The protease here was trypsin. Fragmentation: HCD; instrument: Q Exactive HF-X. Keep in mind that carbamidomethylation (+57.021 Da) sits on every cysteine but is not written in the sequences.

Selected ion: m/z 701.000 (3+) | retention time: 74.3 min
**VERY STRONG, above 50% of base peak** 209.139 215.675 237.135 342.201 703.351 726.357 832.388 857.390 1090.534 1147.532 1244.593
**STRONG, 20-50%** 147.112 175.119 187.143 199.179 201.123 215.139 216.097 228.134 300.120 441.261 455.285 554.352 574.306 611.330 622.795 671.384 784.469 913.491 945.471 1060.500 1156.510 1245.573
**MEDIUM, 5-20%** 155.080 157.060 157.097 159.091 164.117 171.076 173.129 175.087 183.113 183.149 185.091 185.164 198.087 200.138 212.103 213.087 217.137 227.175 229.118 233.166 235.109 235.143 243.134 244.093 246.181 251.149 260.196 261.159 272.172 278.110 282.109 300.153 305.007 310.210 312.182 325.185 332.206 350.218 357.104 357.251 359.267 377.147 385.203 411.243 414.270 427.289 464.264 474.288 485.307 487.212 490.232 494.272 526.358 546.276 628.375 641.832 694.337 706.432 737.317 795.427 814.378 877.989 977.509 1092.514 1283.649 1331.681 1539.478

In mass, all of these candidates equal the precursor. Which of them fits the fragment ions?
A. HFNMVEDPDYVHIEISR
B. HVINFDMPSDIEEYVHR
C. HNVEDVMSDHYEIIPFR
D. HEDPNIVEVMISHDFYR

The peptide is HVINFDMPSDIEEYVHR (B). b and y ion matches: 1 for A, 18 for B, 1 for C and 1 for D.

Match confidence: 99%
Fragment assignments:
175.12 → y(1)
209.14 → a(2)
237.14 → b(2)
282.11 → int. PSD-H2O
300.12 → int. PSD
312.18 → y(2)
332.21 → b(3)-H2O
350.22 → b(3)
377.15 → int. NFD
411.24 → y(3)
464.26 → b(4)
490.23 → int. INFD
574.31 → y(4)
611.33 → b(5)
622.80 → y(10)^2+
703.35 → y(5)
726.36 → b(6)
737.32 → y(12)-NH3^2+
814.38 → y(6)-H2O
832.39 → y(6)
857.39 → b(7)
945.47 → y(7)
1060.50 → y(8)
1147.53 → y(9)
1156.51 → b(10)
1244.59 → y(10)